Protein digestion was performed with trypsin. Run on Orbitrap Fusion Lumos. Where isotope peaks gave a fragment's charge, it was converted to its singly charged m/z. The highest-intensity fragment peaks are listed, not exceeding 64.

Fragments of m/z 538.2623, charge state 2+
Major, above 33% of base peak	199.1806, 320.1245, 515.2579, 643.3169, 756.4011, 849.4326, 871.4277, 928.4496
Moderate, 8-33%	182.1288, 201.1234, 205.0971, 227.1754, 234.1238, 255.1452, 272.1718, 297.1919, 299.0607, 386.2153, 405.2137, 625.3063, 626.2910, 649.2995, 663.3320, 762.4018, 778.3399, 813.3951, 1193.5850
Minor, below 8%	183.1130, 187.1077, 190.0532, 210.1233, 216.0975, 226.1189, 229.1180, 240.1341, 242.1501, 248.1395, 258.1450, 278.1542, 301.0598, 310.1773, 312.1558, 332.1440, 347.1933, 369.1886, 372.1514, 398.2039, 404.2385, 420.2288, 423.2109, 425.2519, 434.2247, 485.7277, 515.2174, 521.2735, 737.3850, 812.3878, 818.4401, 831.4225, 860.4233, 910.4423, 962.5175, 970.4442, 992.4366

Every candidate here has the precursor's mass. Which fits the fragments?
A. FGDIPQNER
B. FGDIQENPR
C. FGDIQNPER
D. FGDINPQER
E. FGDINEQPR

B, i.e. FGDIQENPR.

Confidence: 99%
Assigned peaks: DI-28 internal at 201.12, b2 at 205.10, DI internal at 229.12, IQ internal at 242.15, y2-17 at 255.15, y2 at 272.17, b3 at 320.12, y3-17 at 369.19, QEN internal at 372.15, y3 at 386.22, y4 at 515.26, y5-18 at 625.31, y5-17 at 626.29, y5 at 643.32, y6 at 756.40, y7 at 871.43, y8-18 at 910.44, y8 at 928.45